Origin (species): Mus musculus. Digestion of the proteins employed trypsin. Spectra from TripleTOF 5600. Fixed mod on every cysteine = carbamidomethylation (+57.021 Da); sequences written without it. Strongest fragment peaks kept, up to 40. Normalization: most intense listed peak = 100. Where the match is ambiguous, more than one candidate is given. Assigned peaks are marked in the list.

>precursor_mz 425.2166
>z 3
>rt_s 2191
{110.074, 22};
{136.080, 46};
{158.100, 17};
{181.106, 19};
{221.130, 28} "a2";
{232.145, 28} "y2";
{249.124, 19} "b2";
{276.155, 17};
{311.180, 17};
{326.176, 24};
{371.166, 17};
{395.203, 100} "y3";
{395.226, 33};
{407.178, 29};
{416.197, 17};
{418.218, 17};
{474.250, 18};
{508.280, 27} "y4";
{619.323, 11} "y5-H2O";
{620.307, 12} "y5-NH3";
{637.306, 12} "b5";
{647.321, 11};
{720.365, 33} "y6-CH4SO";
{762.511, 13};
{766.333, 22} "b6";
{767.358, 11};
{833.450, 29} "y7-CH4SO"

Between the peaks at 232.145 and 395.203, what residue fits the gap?
Subtraction gives 163.058, which matches the residue mass of tyrosine (Y) (163.063).

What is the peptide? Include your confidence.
{"TFQLM[Oxidation]ELYGR": 0.99}

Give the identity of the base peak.
Identity of m/z 395.203: y3 - the last 3 residues (YGR), charge 1+.

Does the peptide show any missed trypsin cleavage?
No.